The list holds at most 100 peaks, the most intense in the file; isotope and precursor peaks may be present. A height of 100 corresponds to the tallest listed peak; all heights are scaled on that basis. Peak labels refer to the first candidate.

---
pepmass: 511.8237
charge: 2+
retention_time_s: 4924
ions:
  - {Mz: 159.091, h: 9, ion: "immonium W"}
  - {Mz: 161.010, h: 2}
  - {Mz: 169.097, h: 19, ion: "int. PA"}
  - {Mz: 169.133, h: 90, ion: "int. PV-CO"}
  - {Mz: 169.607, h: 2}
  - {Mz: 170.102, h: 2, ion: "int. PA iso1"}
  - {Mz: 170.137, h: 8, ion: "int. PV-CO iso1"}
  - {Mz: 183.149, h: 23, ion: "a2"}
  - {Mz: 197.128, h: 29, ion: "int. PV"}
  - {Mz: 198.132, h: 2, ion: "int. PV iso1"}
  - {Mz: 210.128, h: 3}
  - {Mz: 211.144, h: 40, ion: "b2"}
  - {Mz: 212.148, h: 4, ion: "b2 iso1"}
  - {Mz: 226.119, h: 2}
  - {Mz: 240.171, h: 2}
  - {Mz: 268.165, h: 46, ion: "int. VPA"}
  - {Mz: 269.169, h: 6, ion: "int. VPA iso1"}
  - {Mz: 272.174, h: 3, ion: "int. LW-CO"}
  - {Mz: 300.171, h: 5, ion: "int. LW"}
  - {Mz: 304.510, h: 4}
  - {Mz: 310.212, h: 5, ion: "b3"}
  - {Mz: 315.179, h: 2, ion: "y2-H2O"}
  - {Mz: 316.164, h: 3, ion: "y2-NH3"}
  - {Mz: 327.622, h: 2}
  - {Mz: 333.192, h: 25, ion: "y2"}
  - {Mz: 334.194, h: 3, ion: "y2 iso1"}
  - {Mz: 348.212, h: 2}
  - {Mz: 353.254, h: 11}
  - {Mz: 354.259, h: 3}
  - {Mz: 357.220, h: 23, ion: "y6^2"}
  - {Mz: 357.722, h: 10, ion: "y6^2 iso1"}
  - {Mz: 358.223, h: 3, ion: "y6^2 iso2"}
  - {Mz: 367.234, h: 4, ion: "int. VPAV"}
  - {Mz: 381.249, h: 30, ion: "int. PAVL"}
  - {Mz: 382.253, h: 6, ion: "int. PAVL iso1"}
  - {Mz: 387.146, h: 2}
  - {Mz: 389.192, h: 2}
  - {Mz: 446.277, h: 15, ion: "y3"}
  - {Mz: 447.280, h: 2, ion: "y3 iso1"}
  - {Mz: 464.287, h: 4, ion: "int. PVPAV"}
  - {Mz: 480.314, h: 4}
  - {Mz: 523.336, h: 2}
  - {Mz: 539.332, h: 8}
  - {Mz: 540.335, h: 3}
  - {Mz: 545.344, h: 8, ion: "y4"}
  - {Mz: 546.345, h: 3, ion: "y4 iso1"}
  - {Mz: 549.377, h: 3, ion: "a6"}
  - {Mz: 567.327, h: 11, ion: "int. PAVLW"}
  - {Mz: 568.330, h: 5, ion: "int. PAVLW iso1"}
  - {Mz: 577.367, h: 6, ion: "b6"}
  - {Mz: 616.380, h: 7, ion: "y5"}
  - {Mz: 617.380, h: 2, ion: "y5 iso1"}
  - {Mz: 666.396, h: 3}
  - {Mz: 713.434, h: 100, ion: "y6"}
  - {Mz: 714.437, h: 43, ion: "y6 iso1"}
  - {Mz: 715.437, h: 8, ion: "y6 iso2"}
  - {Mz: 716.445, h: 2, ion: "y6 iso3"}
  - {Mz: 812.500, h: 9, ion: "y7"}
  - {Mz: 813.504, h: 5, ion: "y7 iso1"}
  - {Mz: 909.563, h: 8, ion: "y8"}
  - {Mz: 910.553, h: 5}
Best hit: IPVPAVLWK [very strong]
Chemical formula: C52H83N11O10
Precursor mass error: +0.4 ppm
Cleavages seen: 7 of 8
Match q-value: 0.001
Residues the ladder does not order: W8-K9

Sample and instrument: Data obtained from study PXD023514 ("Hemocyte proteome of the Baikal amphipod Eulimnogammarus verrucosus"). Hemocyte protein extracted in Tris buffer with PMSF and protease inhibitors (with or without 0.2% SDS), TCA/acetone precipitation, trypsin digestion, ZipTip desalting, 120 min LC gradient on Q Exactive Orbitrap. Experimental condition: organism: Eulimnogammarus verrucosus; material: hemocytes. The protease here was trypsin. Measured on Q Exactive.